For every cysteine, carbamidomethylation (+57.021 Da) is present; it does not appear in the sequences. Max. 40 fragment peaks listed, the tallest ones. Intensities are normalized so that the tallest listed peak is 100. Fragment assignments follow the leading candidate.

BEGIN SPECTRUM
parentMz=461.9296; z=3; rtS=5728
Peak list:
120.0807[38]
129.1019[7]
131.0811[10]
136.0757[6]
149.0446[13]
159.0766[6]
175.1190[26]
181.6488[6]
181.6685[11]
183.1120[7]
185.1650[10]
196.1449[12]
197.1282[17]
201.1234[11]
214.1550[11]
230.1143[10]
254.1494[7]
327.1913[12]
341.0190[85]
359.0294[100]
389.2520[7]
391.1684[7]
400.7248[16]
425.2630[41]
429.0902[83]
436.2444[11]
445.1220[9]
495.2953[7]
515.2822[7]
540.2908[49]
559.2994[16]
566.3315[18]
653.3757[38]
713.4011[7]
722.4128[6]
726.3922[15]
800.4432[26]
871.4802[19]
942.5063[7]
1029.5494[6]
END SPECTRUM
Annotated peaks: 175.1190 y(1); 425.2630 y(3); 540.2908 y(4); 653.3757 y(5); 327.1913 y(5)(2+); 800.4432 y(6); 400.7248 y(6)(2+); 871.4802 y(7); 436.2444 y(7)(2+); 1029.5494 y(9); 515.2822 y(9)(2+); 495.2953 b(5)-H2O; 566.3315 b(6)-H2O; 713.4011 b(7)-H2O; 214.1550 a(2); 131.0811 internal SA-CO; 159.0766 internal SA; 183.1120 internal LS-H2O; 201.1234 internal LS; 230.1143 internal SAA; 120.0807 imm. F
Top hit: QLLSAAFIDHLR - 0.99
Mods: none | Mass error: -0.0 ppm | Intensity explained: 47% | Bonds covered: 7 of 11 | Protein match: Putative diacyglycerol O-acyltransferase Rv0221 (Rv0221, P9WKB7) | Taxon: Mycobacterium tuberculosis

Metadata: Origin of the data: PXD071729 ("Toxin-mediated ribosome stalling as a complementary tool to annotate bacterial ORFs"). Organism: Mycobacterium tuberculosis H37Rv. Cleaved with trypsin. Analysis was carried out on Orbitrap Eclipse.